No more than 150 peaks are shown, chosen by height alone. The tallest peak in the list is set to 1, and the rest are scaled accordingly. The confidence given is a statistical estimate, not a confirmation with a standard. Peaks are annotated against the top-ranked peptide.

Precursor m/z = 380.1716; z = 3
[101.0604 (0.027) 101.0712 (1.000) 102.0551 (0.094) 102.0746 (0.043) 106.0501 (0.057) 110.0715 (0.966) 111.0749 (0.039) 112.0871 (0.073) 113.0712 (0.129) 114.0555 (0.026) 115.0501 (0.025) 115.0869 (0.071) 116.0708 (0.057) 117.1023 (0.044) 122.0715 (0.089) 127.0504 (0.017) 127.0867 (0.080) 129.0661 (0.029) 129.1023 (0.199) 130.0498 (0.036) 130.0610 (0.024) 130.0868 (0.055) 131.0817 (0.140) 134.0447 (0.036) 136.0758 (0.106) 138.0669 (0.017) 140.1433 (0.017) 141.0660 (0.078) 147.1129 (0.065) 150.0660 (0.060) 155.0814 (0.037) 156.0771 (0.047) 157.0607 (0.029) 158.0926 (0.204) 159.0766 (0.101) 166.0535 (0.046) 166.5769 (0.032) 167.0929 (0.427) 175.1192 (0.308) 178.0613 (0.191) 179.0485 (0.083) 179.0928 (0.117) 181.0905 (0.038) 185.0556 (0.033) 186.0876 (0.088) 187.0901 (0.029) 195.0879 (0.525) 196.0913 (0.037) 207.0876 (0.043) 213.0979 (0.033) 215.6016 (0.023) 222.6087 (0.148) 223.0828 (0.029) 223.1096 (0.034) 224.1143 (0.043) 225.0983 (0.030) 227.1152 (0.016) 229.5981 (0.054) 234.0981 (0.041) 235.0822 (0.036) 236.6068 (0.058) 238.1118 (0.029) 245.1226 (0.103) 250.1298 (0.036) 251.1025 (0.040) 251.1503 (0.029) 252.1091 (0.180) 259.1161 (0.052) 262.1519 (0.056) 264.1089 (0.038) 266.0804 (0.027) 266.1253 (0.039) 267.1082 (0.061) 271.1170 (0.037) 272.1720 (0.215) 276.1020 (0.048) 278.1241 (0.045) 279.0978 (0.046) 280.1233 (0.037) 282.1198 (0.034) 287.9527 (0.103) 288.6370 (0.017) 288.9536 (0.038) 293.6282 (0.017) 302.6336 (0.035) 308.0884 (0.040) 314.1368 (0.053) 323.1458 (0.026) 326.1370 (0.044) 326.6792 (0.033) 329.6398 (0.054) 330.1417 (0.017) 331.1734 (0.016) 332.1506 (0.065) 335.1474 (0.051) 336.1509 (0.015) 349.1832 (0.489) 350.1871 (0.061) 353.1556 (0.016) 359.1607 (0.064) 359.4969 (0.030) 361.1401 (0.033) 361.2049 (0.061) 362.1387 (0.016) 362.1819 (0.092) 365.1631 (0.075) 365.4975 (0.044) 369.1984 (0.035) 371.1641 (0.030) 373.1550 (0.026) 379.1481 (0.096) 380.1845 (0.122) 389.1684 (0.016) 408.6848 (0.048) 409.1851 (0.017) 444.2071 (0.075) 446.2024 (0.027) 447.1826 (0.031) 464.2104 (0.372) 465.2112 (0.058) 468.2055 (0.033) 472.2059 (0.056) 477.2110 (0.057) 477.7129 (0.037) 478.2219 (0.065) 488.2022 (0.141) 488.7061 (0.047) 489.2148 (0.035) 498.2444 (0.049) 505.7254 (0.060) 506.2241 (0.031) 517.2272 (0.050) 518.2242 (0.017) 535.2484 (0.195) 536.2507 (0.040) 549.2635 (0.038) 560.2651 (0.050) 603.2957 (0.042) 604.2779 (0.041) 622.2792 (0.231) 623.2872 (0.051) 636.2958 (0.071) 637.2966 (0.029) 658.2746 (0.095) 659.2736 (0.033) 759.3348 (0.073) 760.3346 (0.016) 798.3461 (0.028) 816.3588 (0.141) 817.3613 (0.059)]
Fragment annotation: 101.0712 (a(1)) | 102.0746 (a(1) M+1) | 110.0715 (Imm-H) | 111.0749 (Imm-H M+1) | 112.0871 (Imm-R-NH3) | 129.0661 (b(1)) | 131.0817 (int(SA-CO)) | 141.0660 (int(SA-H2O)) | 158.0926 (a(2)) | 159.0766 (int(SA)) | 167.0929 (int(GH-CO)) | 175.1192 (y(1)) | 186.0876 (b(2)) | 187.0901 (b(2) M+1) | 195.0879 (int(GH)) | 196.0913 (int(GH) M+1) | 207.0876 (int(HS-H2O)) | 225.0983 (int(HS)) | 245.1226 (y(2)-NH3) | 252.1091 (int(GHG)) | 259.1161 (b(5)²⁺) | 262.1519 (y(2)) | 264.1089 (int(GHS-H2O)) | 282.1198 (int(GHS)) | 293.6282 (b(6)-H2O²⁺) | 302.6336 (b(6)²⁺) | 323.1458 (b(3)) | 331.1734 (y(3)-H2O) | 349.1832 (y(3)) | 350.1871 (y(3) M+1) | 353.1556 (int(GHSA)) | 371.1641 (y(7)-H2O²⁺) | 389.1684 (int(GHGH)) | 408.6848 (y(8)²⁺) | 409.1851 (y(8)²⁺ M+1) | 446.2024 (y(4)-H2O) | 447.1826 (y(4)-NH3) | 464.2104 (y(4)) | 465.2112 (y(4) M+1) | 468.2055 (y(9)-H2O²⁺) | 477.2110 (y(9)²⁺) | 477.7129 (y(9)²⁺ M+1) | 505.7254 (y(10)²⁺) | 506.2241 (y(10)²⁺ M+1) | 517.2272 (b(5)) | 518.2242 (y(5)-NH3) | 535.2484 (y(5)) | 536.2507 (y(5) M+1) | 622.2792 (y(6)) | 623.2872 (y(6) M+1) | 759.3348 (y(7)) | 760.3346 (y(7) M+1) | 798.3461 (y(8)-H2O) | 816.3588 (y(8)) | 817.3613 (y(8) M+1)
Best candidate: (+57.02)-AGHGHSADSSR (prob. 0.80) / something else (prob. 0.20)
Precursor neutral mass: 1137.493 Da

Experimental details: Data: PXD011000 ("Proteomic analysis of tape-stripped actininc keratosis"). The sample under study is from Homo sapiens. The sample: material: skin stratum corneum (tape strip); clinical group: normal skin. Protein cleavage by trypsin. The instrument was Q Exactive, and the fragmentation method was HCD.